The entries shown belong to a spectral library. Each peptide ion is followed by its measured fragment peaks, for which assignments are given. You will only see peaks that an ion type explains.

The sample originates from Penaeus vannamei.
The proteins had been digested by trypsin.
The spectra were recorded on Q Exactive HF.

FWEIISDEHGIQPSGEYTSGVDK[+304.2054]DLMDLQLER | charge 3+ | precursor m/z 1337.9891
110.072 [21.1] "immonium H"
136.076 [25.4] "immonium Y"
157.097 [11.4] "int GV"
159.092 [18.7] "immonium W"
175.119 [55.3] "y1"
304.163 [10.9] "y2"
306.160 [37.8] "a2"
334.155 [77.7] "b2"
417.247 [11.6] "y3"
429.216 [10.2] "int WEI"
436.232 [10.8] "int HGIQ"
463.198 [100.0] "b3"
545.311 [11.8] "y4"
576.284 [32.1] "b4"
658.390 [84.3] "y5"
773.419 [16.2] "y6"
782.937 [30.5] "y10++"
904.454 [12.3] "y7"
1017.543 [40.4] "y8"
1132.575 [14.8] "y9"
1157.534 [12.9] "b9"
1214.551 [13.4] "b10"
1279.142 [40.7] "y20++"
1327.629 [16.2] "b11"
1334.668 [18.3] "y21-NH3++"
1428.220 [11.0] "y23++"
1455.696 [21.5] "b12"
1564.872 [11.8] "y10"
Est. probability: 99%